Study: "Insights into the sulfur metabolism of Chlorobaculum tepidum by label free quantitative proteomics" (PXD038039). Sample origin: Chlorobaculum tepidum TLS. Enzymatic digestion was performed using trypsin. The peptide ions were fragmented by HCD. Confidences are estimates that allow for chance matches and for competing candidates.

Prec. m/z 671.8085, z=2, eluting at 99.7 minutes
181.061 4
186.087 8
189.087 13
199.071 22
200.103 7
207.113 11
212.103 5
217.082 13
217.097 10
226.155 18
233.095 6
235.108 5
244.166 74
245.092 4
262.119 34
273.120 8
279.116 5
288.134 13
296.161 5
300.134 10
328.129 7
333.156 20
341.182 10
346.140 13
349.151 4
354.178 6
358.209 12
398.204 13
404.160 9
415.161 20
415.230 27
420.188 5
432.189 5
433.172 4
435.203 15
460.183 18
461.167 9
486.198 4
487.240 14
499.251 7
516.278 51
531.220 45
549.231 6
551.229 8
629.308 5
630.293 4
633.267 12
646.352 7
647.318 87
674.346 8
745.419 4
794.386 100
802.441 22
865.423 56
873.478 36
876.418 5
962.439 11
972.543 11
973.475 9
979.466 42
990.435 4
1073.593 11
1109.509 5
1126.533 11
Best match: ESFNAFMTGNPK [very high, 99%]
PTMs: none
Formula: C59H87N15O19S
Calculated monoisotopic mass: 1341.6023 Da
Error: +0.1 ppm
Share of listed intensity explained: 76%
Cleavages seen: 9 of 11
Source protein: Outer membrane lipoprotein BamD-like domain-containing protein (CT0640, Q8KEP6)
Organism: Chlorobaculum tepidum
Neutral mass: 1341.602 Da
Residues whose order the peaks leave open: E1-S2, P11-K12
Interpreted peaks:
| m/z | ion |
|---|---|
| 186.087 | int. NA |
| 189.087 | a2 |
| 199.071 | b2-H2O |
| 207.113 | int. SF-CO |
| 212.103 | int. NP |
| 217.082 | b2 |
| 217.097 | int. SF-H2O |
| 226.155 | y2-H2O |
| 233.095 | int. MT |
| 235.108 | int. SF |
| 244.166 | y2 |
| 262.119 | int. FN |
| 273.120 | int. TGN |
| 279.116 | int. FM |
| 333.156 | int. FNA |
| 341.182 | y3-NH3 |
| 346.140 | b3-H2O |
| 349.151 | int. SFN |
| 358.209 | y3 |
| 398.204 | y4-NH3 |
| 404.160 | int. MTGN |
| 415.230 | y4 |
| 420.188 | int. SFNA |
| 460.183 | b4-H2O |
| 461.167 | b4-NH3 |
| 499.251 | y5-NH3 |
| 516.278 | y5 |
| 531.220 | b5-H2O |
| 549.231 | b5 |
| 629.308 | y6-H2O |
| 630.293 | y6-NH3 |
| 647.318 | y6 |
| 794.386 | y7 |
| 865.423 | y8 |
| 962.439 | y9-NH3 |
| 979.466 | y9 |
| 1109.509 | y10-NH3 |
| 1126.533 | y10 |
Probably mixed in: AAGATVAGVASVVDR, charge 2, m/z 672.37; its peaks: b3 200.103, y6 646.352, y7 745.419, y8 802.441, y9 873.478, y10 972.543, y11 1073.593